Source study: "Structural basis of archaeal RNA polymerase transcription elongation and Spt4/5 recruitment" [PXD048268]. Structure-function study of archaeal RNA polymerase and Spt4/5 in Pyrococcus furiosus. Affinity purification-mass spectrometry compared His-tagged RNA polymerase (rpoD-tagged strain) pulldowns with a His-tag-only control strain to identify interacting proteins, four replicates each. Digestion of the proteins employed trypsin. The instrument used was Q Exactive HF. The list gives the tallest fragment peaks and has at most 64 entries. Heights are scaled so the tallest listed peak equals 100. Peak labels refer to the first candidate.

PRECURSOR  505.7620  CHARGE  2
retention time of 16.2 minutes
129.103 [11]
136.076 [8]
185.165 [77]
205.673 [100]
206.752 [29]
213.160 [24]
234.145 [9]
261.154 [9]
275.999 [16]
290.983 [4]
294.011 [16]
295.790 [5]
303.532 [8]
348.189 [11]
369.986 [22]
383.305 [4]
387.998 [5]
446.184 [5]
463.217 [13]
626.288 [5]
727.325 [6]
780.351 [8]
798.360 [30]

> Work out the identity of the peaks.
234.145 (y2), 348.189 (y3), 463.217 (y4), 626.288 (y5), 727.325 (y6), 798.360 (y7), 213.160 (b2), 129.103 (y1-H2O), 446.184 (y4-NH3), 780.351 (y7-H2O), 185.165 (a2), 136.076 (Imm-Y)

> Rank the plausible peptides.
IVATYDNSK (99%)

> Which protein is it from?
4-phosphopantoate--beta-alanine ligase (PF1387, Q8U142), residues 243 to 251 (shared; other genes: 1).

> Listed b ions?
b2.

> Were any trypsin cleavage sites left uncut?
No.

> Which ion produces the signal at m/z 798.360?
m/z 798.360 corresponds to y7, i.e. the last 7 residues (ATYDNSK), charge 1+.